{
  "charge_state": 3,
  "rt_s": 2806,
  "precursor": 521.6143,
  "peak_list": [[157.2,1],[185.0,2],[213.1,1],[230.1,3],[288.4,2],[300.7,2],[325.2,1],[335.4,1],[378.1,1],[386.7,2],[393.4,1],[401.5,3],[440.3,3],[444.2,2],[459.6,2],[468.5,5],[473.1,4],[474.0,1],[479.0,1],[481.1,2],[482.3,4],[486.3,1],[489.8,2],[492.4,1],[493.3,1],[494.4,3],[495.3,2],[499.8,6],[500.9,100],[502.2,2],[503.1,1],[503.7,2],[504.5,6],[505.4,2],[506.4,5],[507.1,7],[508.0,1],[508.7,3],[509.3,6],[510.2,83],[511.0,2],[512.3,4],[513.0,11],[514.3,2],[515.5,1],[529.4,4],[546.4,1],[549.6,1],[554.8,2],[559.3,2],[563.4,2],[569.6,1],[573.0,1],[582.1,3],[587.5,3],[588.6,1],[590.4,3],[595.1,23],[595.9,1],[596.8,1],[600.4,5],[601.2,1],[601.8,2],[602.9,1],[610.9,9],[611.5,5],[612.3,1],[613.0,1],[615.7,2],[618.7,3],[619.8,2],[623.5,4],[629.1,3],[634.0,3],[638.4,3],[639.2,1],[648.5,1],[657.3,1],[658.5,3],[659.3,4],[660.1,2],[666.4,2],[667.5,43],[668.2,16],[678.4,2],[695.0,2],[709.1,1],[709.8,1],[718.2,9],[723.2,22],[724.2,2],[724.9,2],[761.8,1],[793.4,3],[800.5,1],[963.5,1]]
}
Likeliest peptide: (cam)-ATIERDGYAQILR (85%)
Modifications: carbamidomethylation on the N-terminus
Theoretical neutral mass: 1561.8213 Da
From protein: Aconitate hydratase, mitochondrial (Aco2, Q99KI0)
Residues: 425-437
Organism: Mus musculus
Measured neutral mass: 1561.821 Da
Residues the ladder does not order: E4-R5, D6-Y8, Q10-I11, L12-R13
Marked peaks: 667.5 is y(11)^2+; 718.2 is y(12)^2+; 610.9 is y(10)^2+; 600.4 is y(5); 468.5 is y(8)^2+; 482.3 is b(8)^2+; 512.3 is y(4)-NH3; 529.4 is y(4); 230.1 is b(2); 638.4 is b(11)^2+

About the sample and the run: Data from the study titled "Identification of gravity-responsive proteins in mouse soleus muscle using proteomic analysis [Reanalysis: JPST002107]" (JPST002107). Biological source: Mus musculus. The peptides result from digestion with trypsin. Tandem mass spectra were obtained on LTQ Orbitrap Elite by means of CID fragmentation. Fragments were measured at unit resolution, so match them within 0.5 m/z.